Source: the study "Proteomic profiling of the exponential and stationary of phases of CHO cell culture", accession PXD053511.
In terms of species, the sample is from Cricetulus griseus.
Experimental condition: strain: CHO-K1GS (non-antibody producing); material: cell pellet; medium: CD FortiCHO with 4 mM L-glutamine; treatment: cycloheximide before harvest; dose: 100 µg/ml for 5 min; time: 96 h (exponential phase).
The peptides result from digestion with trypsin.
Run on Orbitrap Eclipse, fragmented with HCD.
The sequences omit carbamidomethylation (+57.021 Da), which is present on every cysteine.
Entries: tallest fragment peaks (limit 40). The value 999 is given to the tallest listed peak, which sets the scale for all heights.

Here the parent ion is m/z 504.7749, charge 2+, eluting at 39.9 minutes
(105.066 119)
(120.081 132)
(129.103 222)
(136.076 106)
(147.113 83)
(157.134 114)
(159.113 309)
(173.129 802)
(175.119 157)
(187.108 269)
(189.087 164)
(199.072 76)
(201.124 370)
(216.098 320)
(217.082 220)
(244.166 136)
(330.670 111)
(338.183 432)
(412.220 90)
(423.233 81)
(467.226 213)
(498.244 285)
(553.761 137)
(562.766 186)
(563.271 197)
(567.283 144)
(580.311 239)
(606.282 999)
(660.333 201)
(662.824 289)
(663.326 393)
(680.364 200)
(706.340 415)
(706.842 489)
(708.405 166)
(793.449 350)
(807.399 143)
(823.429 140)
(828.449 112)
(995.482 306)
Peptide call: SQLLSTMTK
Assignment confidence: 99%
PTMs: none; Chemical formula: C42H77N11O15S; Monoisotopic mass: 1007.5321 Da; Error: +3.1 ppm; Intensity explained: 14%; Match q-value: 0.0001; Protein match: U3 small nucleolar RNA-associated protein 25 homolog (Utp25, A0A8C2QLE2); Residues: 10-18; Species: Cricetulus griseus; Precursor neutral mass: 1007.535 Da; Residues whose order the peaks leave open: S1-Q2, S5-T8
Annotated peaks: y1-H2O (129.10) | y1 (147.11) | b2-NH3 (199.07) | b2 (216.10) | y5 (567.28) | y6 (680.36) | y7 (793.45)
Looks chimeric with: VSISEGDDKIEYR (3+, m/z 504.25): y1 (175.12) | b2 (187.11) | y2 (338.18) | y3 (467.23) | y4 (580.31) | y5 (708.41) | y6 (823.43) | y8 (995.48)